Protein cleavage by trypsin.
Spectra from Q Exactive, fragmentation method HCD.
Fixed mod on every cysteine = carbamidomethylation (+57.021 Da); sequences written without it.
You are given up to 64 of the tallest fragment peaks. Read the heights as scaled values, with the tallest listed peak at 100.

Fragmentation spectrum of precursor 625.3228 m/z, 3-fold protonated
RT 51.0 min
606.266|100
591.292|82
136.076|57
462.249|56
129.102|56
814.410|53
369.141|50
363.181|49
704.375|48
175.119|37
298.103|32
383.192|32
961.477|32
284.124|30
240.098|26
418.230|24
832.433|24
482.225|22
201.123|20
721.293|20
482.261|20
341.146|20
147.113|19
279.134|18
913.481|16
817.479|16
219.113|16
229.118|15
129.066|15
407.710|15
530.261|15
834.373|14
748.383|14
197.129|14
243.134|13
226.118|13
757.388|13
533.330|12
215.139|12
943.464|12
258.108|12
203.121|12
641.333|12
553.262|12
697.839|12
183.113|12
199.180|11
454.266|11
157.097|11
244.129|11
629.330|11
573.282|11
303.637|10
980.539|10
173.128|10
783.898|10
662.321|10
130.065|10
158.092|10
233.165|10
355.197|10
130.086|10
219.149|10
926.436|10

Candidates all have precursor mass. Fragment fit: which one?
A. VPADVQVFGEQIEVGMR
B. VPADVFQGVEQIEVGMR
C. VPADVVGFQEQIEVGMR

B. Matched b and y ions by option: 11 for A, 14 for B and 11 for C.

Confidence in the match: very high
What each peak is: {"y5": 591.292, "y4": 462.249, "b8": 814.410, "y3": 363.181, "y6": 704.375, "y1": 175.119, "b4": 383.192, "y8": 961.477, "int(PAD)": 284.124, "y7": 832.433, "b5": 482.261, "b9": 913.481, "int(PADVF)": 530.261, "b2": 197.129, "b7": 757.388, "y8-H2O": 943.464, "a5": 454.266, "b6": 629.330, "y5-H2O": 573.282, "y1-NH3": 158.092, "a4": 355.197}